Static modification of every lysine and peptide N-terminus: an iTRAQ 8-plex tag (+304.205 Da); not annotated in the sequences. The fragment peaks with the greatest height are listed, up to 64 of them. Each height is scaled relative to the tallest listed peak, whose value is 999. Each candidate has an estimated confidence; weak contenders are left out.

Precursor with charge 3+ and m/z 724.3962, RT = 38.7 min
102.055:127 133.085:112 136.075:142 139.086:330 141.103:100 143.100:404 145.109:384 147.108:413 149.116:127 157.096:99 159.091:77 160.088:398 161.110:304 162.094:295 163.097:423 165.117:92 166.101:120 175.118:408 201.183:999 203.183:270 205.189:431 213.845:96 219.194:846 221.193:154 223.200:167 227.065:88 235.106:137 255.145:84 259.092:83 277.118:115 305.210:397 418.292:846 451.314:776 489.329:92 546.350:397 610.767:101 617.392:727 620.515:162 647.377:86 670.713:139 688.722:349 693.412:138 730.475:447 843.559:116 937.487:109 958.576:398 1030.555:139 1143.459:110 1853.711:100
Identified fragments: 451.314 [y_1], 693.412 [y_4], 937.487 [y_6], 418.292 [b_1], 546.350 [b_2], 617.392 [b_3], 730.475 [b_4], 843.559 [b_5], 958.576 [b_6], 102.055 [imm E], 305.210 [intact tag]
Possible identities: {"LQALLDFEEDGGQK": "99%"}
Modified residues: only the fixed ones
Chemical formula: C82[13C]14H155N23[15N]2O31
Precursor mass error: -2.9 ppm
Intensity explained: 33%
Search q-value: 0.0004
Measured neutral mass: 2170.167 Da
Stretches of unproven order: F7-E8, E9-D10, G11-Q13

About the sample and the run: Derived from Acanthochromis polyacanthus. Digestion protease: trypsin. Acquisition instrument: Q Exactive HF.